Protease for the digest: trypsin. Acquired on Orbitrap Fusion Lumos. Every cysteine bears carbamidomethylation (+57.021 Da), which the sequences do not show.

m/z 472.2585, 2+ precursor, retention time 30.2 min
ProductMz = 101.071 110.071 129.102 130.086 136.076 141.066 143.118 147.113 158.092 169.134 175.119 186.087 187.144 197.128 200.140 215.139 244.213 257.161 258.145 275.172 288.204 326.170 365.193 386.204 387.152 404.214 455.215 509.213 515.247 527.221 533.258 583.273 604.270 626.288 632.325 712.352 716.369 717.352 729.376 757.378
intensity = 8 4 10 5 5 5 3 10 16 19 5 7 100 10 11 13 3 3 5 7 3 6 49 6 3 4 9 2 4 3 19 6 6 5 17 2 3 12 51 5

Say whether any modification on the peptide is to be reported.
No, none to report.

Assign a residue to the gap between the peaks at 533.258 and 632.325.
The gap equals 99.067 and corresponds to valine (V), which has a residue mass of 99.068.

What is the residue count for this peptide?
Residues: 8.

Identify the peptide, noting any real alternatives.
TLPVEEQK
Estimated probability: 0.99

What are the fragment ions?
imm Q at 101.071; y1-H2O at 129.102; y1-NH3 at 130.086; y1 at 147.113; a2 at 187.144; b2-H2O at 197.128; b2 at 215.139; y2-H2O at 257.161; y2-NH3 at 258.145; y2 at 275.172; int(PVE) at 326.170; y6^2+ at 365.193; y3-H2O at 386.204; int(EEQ) at 387.152; y3 at 404.214; int(PVEE) at 455.215; y4-H2O at 515.247; y4 at 533.258; int(PVEEQ) at 583.273; y5 at 632.325; y6-NH3 at 712.352; y6 at 729.376

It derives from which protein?
Unconventional myosin IB (EHI_110810, C4LUC7), residues 923 to 930.